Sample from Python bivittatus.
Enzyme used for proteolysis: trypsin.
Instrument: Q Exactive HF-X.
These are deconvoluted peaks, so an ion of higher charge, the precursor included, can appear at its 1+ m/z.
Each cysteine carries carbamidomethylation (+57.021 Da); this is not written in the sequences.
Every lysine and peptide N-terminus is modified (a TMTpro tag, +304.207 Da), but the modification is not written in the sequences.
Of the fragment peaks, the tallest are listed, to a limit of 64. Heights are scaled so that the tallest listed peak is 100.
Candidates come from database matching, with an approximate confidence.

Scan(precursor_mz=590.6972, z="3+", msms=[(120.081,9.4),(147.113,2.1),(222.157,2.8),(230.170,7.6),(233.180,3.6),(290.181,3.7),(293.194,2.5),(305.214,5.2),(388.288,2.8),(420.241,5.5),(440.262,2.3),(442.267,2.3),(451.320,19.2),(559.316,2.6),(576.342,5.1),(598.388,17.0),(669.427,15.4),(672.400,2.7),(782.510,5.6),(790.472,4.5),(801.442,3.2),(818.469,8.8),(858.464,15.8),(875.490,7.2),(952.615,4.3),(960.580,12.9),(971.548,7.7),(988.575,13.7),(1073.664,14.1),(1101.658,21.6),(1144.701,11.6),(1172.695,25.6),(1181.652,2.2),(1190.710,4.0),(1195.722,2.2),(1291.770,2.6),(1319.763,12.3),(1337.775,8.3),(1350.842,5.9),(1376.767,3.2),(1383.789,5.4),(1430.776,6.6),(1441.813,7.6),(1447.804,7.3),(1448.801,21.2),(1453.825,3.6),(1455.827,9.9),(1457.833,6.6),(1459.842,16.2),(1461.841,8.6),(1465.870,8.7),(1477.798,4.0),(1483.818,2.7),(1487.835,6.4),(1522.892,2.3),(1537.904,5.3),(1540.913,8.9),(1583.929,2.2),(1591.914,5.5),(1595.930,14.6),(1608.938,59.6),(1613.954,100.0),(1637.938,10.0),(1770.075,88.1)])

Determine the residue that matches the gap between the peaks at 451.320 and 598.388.
Here the gap is 147.068, a match for phenylalanine (F) with its residue mass of 147.068.

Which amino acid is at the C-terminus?
Lysine (K).

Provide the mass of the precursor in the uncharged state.
Subtract 1.00728 from the m/z and multiply the result by 3: 1769.070 Da.

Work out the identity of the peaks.
mz,ion
451.32,y1 +K
598.39,y2 +F
669.43,y3 +A
782.51,y4 +L
952.62,y6 +GL
1350.84,y9 +RIE
420.24,b1 +D
576.34,b2 +R
818.47,b4 +IE
875.49,b5 +G
988.58,b6 +L
1101.66,b7 +L
1172.70,b8 +A
1319.76,b9 +F
559.32,b2-NH3
672.40,b3-NH3
801.44,b4-NH3
858.46,b5-NH3
971.55,b6-NH3
790.47,a4
960.58,a6
1073.66,a7
1144.70,a8
1291.77,a9
1770.08,prec
120.08,imm. F
305.21,tag ion

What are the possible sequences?
* DRIEGLLAFK (0.99)

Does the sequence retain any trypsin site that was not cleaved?
Missed cleavages: 1; C-terminal to R2.